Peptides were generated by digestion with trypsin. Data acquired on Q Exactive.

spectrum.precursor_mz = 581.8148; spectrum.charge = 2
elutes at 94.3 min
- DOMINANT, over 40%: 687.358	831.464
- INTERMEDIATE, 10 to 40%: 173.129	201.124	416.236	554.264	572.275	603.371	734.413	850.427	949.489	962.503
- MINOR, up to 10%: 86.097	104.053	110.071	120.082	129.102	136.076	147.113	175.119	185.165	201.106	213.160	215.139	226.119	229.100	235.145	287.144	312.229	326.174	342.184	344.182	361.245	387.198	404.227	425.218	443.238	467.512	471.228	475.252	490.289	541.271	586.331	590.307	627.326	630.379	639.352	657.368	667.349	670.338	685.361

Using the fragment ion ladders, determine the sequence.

The neutral mass calculated from the precursor m/z 581.8148 and charge 2+ is 1161.615 Da.

y-ion series, C-terminus onward, starting at 19.018 (water plus a proton):
y1 147.113: +128.095 = K
y3 361.245: +214.132 = a gap that fits L/I + T (order open)
y4 490.289: +129.044 = E
y5 603.371: +113.082 = L/I
y6 734.413: +131.042 = M
y7 831.464: +97.051 = P
y8 962.503: +131.039 = M
Taking the last y ion from MH+ leaves 200.12 = a gap that fits L/I + S, or T + V (order open)

What the steps support is [200.12]MPMLE[214.132]K; they leave the rest open. Any L could be I.

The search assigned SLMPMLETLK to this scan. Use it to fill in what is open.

200.12 Da is SL, whose residues add up to 200.116.
214.132 Da is TL, whose residues add up to 214.132.
Peptide mass: 1161.614 Da (calculated).

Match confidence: 0.99
Explained peaks: 86.097 = immonium L/I, 104.053 = immonium M, 129.102 = y1-H2O, 147.113 = y1, 173.129 = a2, 201.106 = int. MP-CO, 201.124 = b2, 215.139 = int. TL, 229.100 = int. MP, 326.174 = int. LET-H2O, 342.184 = int. LMP, 344.182 = int. LET, 361.245 = y3, 416.236 = y7²⁺, 471.228 = int. PMLE, 490.289 = y4, 572.275 = int. PMLET, 603.371 = y5, 685.361 = int. PMLETL, 734.413 = y6, 831.464 = y7, 962.503 = y8